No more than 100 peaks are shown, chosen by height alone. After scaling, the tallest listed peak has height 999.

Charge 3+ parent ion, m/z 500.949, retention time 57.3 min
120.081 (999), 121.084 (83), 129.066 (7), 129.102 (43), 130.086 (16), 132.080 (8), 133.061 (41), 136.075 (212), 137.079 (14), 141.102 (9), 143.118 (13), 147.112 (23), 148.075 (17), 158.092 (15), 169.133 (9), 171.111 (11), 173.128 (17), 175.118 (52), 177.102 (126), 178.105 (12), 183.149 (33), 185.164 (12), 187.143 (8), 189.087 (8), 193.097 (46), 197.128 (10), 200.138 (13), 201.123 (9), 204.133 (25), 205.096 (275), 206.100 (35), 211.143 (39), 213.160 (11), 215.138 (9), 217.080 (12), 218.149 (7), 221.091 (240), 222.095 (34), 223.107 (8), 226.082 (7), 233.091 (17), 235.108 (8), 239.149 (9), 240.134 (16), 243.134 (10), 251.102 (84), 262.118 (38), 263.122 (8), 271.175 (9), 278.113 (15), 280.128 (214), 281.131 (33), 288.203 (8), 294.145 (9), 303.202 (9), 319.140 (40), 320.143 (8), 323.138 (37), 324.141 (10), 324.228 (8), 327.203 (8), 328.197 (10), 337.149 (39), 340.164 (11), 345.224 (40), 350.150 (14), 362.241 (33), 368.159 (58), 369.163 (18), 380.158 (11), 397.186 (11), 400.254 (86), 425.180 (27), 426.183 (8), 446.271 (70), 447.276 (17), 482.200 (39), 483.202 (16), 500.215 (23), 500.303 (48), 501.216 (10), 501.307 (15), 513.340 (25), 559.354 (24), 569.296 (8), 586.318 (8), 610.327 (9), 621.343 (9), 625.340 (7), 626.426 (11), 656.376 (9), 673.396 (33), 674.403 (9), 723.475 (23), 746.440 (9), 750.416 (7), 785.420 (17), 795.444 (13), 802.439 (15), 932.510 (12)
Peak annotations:
ion	m/z
y1	175.118
y2	288.203
y3	345.224
y4	446.271
y5	559.354
y6	673.396
y7	802.439
b5	586.318
y1-NH3	158.092
y2-NH3	271.175
y3-NH3	328.197
y6-NH3	656.376
y7-NH3	785.420
b2-H2O	239.149
b2-NH3	240.134
b2-H2O^2	120.081
b5-NH3	569.296
y4 iso1	447.276
y6 iso1	674.403
Best hit: QKLESIENLTGLR - near certain
Mods: none | Matched intensity: 34% | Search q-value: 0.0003 | Protein: Proliferation marker protein Ki-67 (Mki67, E9PVX6) | Protein positions: 1419-1431 | Measured neutral mass: 1499.825 Da | Order not shown by the fragments: Q1-S5

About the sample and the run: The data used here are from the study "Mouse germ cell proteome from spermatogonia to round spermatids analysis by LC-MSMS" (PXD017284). The sample analysed here came from Mus musculus. Sample conditions: material: male germ cells; fraction: fraction 3. Proteins were subjected to digestion with trypsin. MS2 spectra: HCD, acquired on Q Exactive HF.